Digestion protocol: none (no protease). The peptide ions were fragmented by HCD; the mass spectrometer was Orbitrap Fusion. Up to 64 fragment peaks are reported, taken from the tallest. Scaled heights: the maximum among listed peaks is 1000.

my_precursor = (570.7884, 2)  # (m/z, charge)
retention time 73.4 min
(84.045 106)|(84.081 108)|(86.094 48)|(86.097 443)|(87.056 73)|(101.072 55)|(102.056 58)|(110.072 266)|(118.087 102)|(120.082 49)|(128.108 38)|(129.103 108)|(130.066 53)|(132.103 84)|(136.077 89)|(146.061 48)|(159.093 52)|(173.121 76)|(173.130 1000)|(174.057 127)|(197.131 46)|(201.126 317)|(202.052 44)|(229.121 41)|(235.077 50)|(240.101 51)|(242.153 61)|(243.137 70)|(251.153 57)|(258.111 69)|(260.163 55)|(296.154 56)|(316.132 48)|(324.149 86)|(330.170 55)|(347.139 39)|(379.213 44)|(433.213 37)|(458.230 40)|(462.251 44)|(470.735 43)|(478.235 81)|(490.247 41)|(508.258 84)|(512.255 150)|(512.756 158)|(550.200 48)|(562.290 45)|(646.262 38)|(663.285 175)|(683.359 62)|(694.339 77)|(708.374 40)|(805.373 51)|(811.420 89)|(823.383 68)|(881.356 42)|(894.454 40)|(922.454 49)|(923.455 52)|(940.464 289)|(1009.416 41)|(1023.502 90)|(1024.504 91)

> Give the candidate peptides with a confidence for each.
SLEQIHWEV [0.99]

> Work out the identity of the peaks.
84.05 immonium E-H2O, 86.10 immonium L/I, 101.07 immonium Q, 102.06 immonium E, 110.07 immonium H, 118.09 y1, 159.09 immonium W, 173.13 a2, 201.13 b2, 229.12 y2-H2O, 240.10 EQ-H2O internal, 242.15 QI internal, 243.14 LE internal, 251.15 IH internal, 258.11 EQ internal, 296.15 HW-CO internal, 316.13 WE internal, 324.15 HW internal, 330.17 b3, 379.21 QIH internal, 433.21 y3, 458.23 b4, 470.74 y7^2, 508.26 EQIH internal, 512.26 b8^2, 512.76 b8^2 isotope, 683.36 y5, 708.37 b6, 811.42 y6, 894.45 b7, 922.45 y7-H2O, 923.46 y7-H2O isotope, 940.46 y7, 1023.50 b8, 1024.50 b8 isotope

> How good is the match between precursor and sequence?
Calculated m/z 570.7878 implies an error of +1.0 ppm.